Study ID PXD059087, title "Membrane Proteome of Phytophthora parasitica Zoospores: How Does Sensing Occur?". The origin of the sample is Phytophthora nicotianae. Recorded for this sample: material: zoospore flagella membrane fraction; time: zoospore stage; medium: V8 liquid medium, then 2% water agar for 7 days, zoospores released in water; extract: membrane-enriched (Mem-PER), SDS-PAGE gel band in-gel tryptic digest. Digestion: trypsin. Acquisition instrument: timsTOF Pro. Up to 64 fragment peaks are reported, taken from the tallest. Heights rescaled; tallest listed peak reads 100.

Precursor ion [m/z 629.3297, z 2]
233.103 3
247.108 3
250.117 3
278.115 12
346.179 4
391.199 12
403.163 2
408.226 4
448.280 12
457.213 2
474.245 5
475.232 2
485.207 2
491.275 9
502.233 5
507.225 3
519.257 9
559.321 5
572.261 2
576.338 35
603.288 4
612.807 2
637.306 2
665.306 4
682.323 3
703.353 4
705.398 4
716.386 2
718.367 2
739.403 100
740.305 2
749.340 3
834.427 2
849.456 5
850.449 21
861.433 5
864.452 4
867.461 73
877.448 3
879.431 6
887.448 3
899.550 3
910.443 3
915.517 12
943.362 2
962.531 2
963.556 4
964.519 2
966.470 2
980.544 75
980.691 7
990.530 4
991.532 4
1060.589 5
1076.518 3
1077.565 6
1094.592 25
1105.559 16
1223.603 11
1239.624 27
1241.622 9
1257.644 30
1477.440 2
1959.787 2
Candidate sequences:
  YNLQYQSLTK (0.99)
Precursor error: +3.8 ppm; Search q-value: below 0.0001; Protein's organism: Phytophthora nicotianae
Annotated peaks:
- a2, 250.117
- b2, 278.115
- b3, 391.199
- y4, 448.280
- b4-NH3, 502.233
- int(QYQS), 507.225
- b4, 519.257
- y5, 576.338
- b5, 682.323
- y6, 739.403
- y7-H2O, 849.456
- y7, 867.461
- y8-H2O, 962.531
- y8, 980.544
- y9-NH3, 1077.565
- y9, 1094.592